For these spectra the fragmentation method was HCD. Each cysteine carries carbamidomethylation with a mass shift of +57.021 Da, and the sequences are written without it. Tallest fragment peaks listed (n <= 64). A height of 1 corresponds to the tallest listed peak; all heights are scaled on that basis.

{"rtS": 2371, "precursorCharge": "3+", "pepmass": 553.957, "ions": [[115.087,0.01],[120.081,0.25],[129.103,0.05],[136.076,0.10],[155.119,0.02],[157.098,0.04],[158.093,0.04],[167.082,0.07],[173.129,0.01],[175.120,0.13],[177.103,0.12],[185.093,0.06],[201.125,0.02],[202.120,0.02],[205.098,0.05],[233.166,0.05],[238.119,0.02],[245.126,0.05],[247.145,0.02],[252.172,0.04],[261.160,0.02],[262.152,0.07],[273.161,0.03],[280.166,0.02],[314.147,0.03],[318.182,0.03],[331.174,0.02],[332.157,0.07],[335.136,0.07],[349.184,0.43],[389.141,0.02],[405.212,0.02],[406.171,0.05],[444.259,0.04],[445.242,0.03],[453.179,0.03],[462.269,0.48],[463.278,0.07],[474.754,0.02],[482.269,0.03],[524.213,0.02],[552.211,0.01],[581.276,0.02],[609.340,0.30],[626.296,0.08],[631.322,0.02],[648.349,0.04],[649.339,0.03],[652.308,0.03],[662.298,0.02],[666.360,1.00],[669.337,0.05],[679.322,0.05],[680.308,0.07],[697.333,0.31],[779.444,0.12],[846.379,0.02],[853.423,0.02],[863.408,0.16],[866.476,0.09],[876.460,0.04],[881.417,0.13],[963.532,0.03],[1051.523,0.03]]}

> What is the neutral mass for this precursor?
Evaluating 3 × (m/z − 1.00728) gives 1658.849 Da.

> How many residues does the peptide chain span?
The peptide is 15 residues long.

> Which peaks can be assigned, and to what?
- 120.08: Imm-F
- 136.08: Imm-Y
- 157.10: internal-PS-CO
- 158.09: y(1)-NH3
- 167.08: internal-PS-H2O
- 173.13: internal-SI-CO
- 175.12: y(1)
- 177.10: internal-GF-CO
- 185.09: internal-PS
- 201.13: internal-SI
- 205.10: internal-GF
- 233.17: internal-FL-CO
- 245.13: y(2)-NH3
- 261.16: internal-FL
- 262.15: y(2)
- 318.18: internal-IGF
- 331.17: y(3)-H2O
- 332.16: y(3)-NH3
- 335.14: internal-YNG
- 349.18: y(3)
- 405.21: internal-SIGF
- 406.17: internal-NGYA
- 444.26: y(4)-H2O
- 445.24: y(4)-NH3
- 462.27: y(4)
- 482.27: y(9)++
- 609.34: y(5)
- 626.30: b(5)
- 648.35: y(6)-H2O
- 649.34: y(6)-NH3
- 666.36: y(6)
- 669.34: a(6)
- 679.32: b(6)-H2O
- 680.31: b(6)-NH3
- 697.33: b(6)
- 779.44: y(7)
- 853.42: a(8)
- 863.41: b(8)-H2O
- 866.48: y(8)
- 881.42: b(8)
- 963.53: y(9)
- 1051.52: b(10)

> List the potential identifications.
KYNGYAPSIGFLSSR [0.99]

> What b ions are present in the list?
b5, b6, b8 and b10.

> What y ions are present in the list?
y1, y2, y3, y4, y5, y6, y7, y8 and y9.

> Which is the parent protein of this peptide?
Tyrosine aminotransferase (TAT, P17735), residues 105 to 119.